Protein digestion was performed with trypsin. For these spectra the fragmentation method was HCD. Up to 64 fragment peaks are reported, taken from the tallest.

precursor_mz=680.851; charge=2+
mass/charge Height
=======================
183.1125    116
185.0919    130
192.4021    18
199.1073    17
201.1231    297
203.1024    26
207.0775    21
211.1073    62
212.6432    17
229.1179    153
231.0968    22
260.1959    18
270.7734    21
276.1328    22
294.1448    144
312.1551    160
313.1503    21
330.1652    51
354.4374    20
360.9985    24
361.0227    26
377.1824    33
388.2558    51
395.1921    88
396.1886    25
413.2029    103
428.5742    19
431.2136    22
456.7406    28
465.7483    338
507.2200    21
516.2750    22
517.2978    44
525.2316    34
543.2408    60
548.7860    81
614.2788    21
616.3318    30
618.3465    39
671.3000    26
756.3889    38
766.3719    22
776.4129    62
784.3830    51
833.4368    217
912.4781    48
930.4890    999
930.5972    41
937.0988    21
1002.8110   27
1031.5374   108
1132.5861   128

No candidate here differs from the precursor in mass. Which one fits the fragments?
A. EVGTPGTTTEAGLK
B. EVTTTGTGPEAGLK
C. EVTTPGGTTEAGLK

Answer: C
Totals of matched b and y ions: 7 for A, 12 for B and 15 for C.

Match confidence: 0.99
Interpreted peaks: 260.1959 [y2]; 388.2558 [y4]; 517.2978 [y5]; 618.3465 [y6]; 776.4129 [y8]; 833.4368 [y9]; 930.4890 [y10]; 465.7483 [y10++]; 1031.5374 [y11]; 516.2750 [y11++]; 1132.5861 [y12]; 616.3318 [y13++]; 229.1179 [b2]; 330.1652 [b3]; 431.2136 [b4]; 912.4781 [y10-H2O]; 456.7406 [y10-H2O++]; 211.1073 [b2-H2O]; 312.1551 [b3-H2O]; 413.2029 [b4-H2O]; 201.1231 [a2]; 185.0919 [int TT-H2O]; 199.1073 [int TP]; 203.1024 [int TT]; 231.0968 [int TE]; 313.1503 [int TPGG]; 543.2408 [int PGGTTE]